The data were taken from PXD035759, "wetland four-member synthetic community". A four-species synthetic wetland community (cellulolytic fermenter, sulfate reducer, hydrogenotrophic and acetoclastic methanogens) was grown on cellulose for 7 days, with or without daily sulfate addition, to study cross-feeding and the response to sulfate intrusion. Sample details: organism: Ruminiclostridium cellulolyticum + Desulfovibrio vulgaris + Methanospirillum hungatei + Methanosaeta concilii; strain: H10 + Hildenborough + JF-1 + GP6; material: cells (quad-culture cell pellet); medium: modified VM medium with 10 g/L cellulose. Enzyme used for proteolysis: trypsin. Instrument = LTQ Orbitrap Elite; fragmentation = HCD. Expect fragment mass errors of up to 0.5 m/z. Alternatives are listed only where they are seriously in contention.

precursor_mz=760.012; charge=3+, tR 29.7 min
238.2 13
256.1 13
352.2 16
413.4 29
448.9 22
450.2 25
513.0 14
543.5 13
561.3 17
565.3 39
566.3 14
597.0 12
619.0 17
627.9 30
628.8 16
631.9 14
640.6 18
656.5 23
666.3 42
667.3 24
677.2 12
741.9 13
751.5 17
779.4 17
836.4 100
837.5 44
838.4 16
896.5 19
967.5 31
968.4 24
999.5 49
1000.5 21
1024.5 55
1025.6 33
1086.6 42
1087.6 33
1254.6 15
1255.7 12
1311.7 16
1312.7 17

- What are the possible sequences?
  {"TLHPDNM[Oxidation]AAGPASYGLTDSMGR": 0.99}

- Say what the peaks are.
  450.2 = y4, 565.3 = y5, 666.3 = y6, 779.4 = y7, 836.4 = y8, 999.5 = y9, 1086.6 = y10, 1254.6 = y12, 627.9 = y12(2+), 1311.7 = y13, 656.5 = y13(2+), 352.2 = b3, 413.4 = b7(2+), 896.5 = b8, 448.9 = b8(2+), 967.5 = b9, 1024.5 = b10, 513.0 = b10(2+), 561.3 = b11(2+), 597.0 = b12(2+), 640.6 = b13(2+), 619.0 = y12-H2O(2+), 566.3 = y5 iso1, 667.3 = y6 iso1, 837.5 = y8 iso1, 968.4 = b9 iso1, 1000.5 = y9 iso1, 1025.6 = b10 iso1, 1087.6 = y10 iso1, 1255.7 = y12 iso1, 1312.7 = y13 iso1

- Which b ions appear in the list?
  b3, b7, b8, b9, b10, b11, b12 and b13.

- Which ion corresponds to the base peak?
  The ion observed at m/z 836.4 is y8. It represents the last 8 residues (GLTDSMGR), charge 1+.

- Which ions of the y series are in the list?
  y4, y5, y6, y7, y8, y9, y10, y12 and y13.